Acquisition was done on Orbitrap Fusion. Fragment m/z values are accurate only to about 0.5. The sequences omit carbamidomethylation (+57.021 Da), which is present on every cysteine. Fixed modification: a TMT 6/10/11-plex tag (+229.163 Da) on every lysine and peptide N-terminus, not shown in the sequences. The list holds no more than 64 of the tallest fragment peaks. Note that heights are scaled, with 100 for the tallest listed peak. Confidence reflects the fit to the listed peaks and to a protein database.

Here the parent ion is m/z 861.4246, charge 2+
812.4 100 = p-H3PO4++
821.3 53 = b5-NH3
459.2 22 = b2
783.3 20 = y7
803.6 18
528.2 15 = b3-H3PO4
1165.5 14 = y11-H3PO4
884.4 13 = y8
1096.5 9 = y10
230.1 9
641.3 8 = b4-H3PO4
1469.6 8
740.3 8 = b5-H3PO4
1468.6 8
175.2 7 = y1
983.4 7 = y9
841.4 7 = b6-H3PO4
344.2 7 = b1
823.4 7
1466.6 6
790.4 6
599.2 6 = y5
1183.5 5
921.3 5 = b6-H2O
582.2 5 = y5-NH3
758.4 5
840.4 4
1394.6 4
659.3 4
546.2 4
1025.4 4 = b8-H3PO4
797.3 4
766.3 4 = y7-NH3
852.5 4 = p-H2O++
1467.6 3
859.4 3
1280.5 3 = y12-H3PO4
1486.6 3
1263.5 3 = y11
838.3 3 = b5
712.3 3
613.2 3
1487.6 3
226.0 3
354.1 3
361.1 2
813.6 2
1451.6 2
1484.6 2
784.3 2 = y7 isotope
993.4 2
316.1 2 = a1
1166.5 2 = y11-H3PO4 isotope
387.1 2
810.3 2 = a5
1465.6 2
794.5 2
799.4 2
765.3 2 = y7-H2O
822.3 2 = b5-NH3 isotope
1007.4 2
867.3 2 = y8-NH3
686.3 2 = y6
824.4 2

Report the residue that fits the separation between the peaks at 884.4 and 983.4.
The gap comes to 99.0. The residue that fits is valine (V), residue mass 99.1.

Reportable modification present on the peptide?
Yes, namely phosphorylation on S3.

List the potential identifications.
1) NDS[+79.9663]LVTPSPQQAR (prob. 0.99)

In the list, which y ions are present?
y1, y5, y6, y7, y8, y9, y10 and y11.

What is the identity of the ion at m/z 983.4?
You are looking at y9 at m/z 983.4, which corresponds to the last 9 residues (VTPSPQQAR), charge 1+.

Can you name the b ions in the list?
b1, b2 and b5.